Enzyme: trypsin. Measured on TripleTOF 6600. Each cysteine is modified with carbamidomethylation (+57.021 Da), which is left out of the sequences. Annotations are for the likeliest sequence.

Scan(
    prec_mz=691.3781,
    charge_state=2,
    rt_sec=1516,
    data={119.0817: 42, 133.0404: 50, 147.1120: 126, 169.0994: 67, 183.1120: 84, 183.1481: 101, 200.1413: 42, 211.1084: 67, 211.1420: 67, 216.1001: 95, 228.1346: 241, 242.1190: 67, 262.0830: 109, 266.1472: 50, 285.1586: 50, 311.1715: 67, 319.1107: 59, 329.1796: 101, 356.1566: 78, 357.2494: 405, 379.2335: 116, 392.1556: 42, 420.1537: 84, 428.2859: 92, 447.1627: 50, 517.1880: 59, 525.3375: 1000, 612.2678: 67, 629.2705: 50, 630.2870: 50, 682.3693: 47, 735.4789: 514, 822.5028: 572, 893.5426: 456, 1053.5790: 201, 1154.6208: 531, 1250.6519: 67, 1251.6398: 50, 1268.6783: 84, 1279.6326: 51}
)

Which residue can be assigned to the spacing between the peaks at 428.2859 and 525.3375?
For a gap of 97.0516, the match is proline (P), with residue mass 97.0528.

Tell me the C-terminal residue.
Lysine, K.

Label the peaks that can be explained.
147.1120 y1 +K, 357.2494 y3 +PI, 428.2859 y4 +A, 525.3375 y5 +P, 735.4789 y7 +PI, 822.5028 y8 +S, 893.5426 y9 +A, 1053.5790 y10 +C, 1154.6208 y11 +T, 1268.6783 y12 +N, 228.1346 b2 +IN, 329.1796 b3 +T, 1250.6519 y12-H2O, 1251.6398 y12-NH3, 211.1084 b2-NH3, 311.1715 b3-H2O, 629.2705 b6-H2O, 200.1413 a2, 682.3693 precursor-H2O++, 183.1481 int. PI-CO, 211.1420 int. PI, 262.0830 int. TC, 266.1472 int. PAP, 379.2335 int. PIPA, 420.1537 int. TCAS, 447.1627 int. NTCA

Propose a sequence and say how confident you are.
INTCASPIPAPIK [0.99]